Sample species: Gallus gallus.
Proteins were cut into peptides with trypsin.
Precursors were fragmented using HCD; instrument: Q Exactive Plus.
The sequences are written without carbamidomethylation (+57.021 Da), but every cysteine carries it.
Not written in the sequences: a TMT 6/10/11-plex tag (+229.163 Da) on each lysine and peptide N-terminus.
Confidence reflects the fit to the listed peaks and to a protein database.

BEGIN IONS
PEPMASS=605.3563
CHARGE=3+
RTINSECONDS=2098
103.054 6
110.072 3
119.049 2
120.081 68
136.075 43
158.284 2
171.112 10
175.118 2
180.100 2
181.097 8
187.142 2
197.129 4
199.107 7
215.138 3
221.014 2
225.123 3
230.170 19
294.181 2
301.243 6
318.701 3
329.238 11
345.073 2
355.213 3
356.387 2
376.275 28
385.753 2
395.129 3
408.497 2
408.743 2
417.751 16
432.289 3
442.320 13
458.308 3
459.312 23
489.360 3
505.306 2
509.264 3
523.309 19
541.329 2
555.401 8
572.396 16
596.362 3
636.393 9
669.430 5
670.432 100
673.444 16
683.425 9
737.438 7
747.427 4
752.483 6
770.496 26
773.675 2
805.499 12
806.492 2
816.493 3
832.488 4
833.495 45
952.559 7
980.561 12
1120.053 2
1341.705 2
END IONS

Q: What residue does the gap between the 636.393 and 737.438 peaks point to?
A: The gap is 101.045, which matches threonine (T), residue mass 101.048.

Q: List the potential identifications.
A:
  VLLDYFPTLM(ox)K [99%]

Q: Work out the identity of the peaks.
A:
120.081  imm F
136.075  imm Y
171.112  internal PT-28
181.097  internal PT-18
187.142  internal TL-28
197.129  internal TL-18
199.107  internal PT
215.138  internal TL
230.170  whole tag
301.243  a1
318.701  y3^2
329.238  b1
376.275  y1
385.753  y5-64^2
408.743  y5-18^2
417.751  y5^2
442.320  b2
459.312  y2-64
523.309  y2
555.401  b3
572.396  y3-64
636.393  y3
670.432  b4
673.444  y4-64
737.438  y4
770.496  y5-64
805.499  a5
816.493  y5-18
833.495  b5
980.561  b6

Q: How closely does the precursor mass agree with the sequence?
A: Since the calculated m/z is 605.3561, the error works out to +0.3 ppm.

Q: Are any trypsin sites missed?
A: No, none.

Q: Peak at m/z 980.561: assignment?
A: The identity of the m/z 980.561 peak is b6: the first 6 residues (VLLDYF), charge 1+.